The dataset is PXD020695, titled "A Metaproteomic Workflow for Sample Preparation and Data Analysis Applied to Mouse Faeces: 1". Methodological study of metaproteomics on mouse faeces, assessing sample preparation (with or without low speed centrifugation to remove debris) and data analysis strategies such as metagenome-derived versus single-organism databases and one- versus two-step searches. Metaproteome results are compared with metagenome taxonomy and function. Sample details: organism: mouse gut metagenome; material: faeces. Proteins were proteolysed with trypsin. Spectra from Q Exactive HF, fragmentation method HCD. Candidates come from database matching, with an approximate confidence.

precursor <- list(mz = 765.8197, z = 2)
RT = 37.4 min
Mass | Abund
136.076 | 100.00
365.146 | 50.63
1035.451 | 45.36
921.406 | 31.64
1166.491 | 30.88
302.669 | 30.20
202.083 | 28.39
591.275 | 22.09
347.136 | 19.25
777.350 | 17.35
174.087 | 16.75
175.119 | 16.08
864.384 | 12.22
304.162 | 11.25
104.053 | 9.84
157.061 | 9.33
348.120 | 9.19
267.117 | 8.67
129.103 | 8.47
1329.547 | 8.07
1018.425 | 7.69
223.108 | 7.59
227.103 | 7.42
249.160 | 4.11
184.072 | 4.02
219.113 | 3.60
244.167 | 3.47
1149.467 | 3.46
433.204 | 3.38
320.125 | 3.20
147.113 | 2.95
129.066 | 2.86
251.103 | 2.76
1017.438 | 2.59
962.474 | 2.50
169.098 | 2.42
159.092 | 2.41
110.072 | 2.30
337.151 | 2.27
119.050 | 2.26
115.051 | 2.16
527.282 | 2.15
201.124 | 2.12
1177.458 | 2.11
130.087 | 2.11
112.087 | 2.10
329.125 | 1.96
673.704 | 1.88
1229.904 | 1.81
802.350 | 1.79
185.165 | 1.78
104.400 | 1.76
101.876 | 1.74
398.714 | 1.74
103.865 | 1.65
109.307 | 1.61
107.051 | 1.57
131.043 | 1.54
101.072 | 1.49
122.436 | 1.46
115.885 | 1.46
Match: NSYMNGSWGTEER
Chance of being right: 0.99
Elemental formula: C63H91N19O24S
Monoisotopic mass: 1529.6205 Da
Matched intensity: 78%
Bonds covered: 10 of 12
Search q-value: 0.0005
Observed mass: 1529.625 Da
Order not shown by the fragments: N1-S2, G9-T10
Explained peaks: 175.119 = y(1); 304.162 = y(2); 433.204 = y(3); 591.275 = y(5); 777.350 = y(6); 864.384 = y(7); 921.406 = y(8); 1035.451 = y(9); 1166.491 = y(10); 1329.547 = y(11); 202.083 = b(2); 365.146 = b(3); 1017.438 = y(9)-H2O; 1018.425 = y(9)-NH3; 1149.467 = y(10)-NH3; 184.072 = b(2)-H2O; 347.136 = b(3)-H2O; 348.120 = b(3)-NH3; 174.087 = a(2); 337.151 = a(3); 223.108 = internal-SY-CO; 251.103 = internal-SY; 104.053 = M immonium; 112.087 = R-NH3 immonium; 136.076 = Y immonium; 159.092 = W immonium